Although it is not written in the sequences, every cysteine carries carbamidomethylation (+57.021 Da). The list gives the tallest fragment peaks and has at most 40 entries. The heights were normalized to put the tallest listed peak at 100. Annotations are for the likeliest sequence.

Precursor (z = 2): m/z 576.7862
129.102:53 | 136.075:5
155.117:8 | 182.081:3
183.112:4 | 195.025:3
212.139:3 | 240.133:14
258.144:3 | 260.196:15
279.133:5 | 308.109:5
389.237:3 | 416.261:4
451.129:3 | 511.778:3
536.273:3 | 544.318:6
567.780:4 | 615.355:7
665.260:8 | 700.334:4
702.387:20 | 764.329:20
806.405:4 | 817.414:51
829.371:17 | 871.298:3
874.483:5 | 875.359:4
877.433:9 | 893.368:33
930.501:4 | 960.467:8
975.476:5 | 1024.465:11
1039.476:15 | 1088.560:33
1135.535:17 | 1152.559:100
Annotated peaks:
m/z 260.196: y2+
m/z 389.237: y3+
m/z 877.433: y7+
m/z 1024.465: y8+
m/z 665.260: b5+
m/z 764.329: b6+
m/z 893.368: b7+
m/z 960.467: y8-CH4SO+
m/z 212.139: b2-CH4SO+
m/z 700.334: b6-CH4SO+
m/z 829.371: b7-CH4SO+
m/z 875.359: b7-H2O+
m/z 567.780: precursor-H2O++
m/z 1152.559: precursor+
Call: KM(ox)MEEVEKL
Match confidence: 90%
Next best: KMM(ox)EEVEKL, 10%
Chemical formula: C48H85N11O17S2; Calculated mass: 1151.5566 Da; Precursor error: +1.1 ppm; Explained intensity: 45%; Backbone bonds with an ion: 5 of 8; Neutral mass: 1151.558 Da; Order not fixed by the main ion series: M3-E5, K8-L9

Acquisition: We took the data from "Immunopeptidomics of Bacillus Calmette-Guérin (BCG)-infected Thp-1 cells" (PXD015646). PMA-differentiated THP-1 cells infected with BCG-GFP; lysis, immunoprecipitation with W6/32 (HLA class I), acid elution, RP-HPLC cleanup into two pooled fractions (odd/even); nanoLC-MS/MS on Orbitrap Fusion Lumos, HCD, searched with no enzyme specificity. No digest: the peptides were measured without adding a protease. Instrument used: Orbitrap Fusion Lumos.